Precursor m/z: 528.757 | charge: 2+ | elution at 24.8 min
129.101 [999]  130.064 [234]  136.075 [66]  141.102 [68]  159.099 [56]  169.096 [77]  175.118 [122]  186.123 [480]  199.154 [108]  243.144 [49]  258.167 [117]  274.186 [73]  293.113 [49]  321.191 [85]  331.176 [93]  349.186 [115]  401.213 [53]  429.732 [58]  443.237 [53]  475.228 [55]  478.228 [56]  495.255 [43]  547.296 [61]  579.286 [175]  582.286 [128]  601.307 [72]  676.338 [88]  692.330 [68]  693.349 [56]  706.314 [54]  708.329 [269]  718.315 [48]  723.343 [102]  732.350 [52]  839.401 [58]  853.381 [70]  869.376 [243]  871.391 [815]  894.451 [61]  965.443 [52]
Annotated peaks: y1 175.12; y2 274.19; y4 579.29; y5 708.33; y6 871.39; b2 186.12; b3 349.19; b4 478.23; y3-17 475.23; y6-18 853.38; b2-17 169.10; b3-18 331.18; a3 321.19; int. YE 293.11; immonium Y 136.08
Shortlist:
1. GKYESW(diox)VR 0.85
2. something unlisted 0.15
Mods: dioxidation on W6; Elemental formula: C47H69N13O15; Monoisotopic mass: 1055.5036 Da; Share of listed intensity explained: 47%; Bond coverage: 5 of 7; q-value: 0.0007; Species: Flavobacterium johnsoniae; Observed mass: 1055.499 Da; Order not fixed by the main ion series: G1-K2, S5-W6

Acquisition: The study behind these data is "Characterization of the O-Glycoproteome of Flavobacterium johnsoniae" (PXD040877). Sample source (organism): Flavobacterium johnsoniae UW101. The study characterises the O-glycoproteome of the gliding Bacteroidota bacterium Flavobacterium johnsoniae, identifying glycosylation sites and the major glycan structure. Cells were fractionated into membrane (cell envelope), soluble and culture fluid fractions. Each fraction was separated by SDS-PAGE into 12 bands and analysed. Conditions of this sample: strain: UW101; extract: SDS-PAGE gel bands, trypsin digest. Cleavage enzyme: trypsin. Source instrument: Orbitrap Fusion Lumos.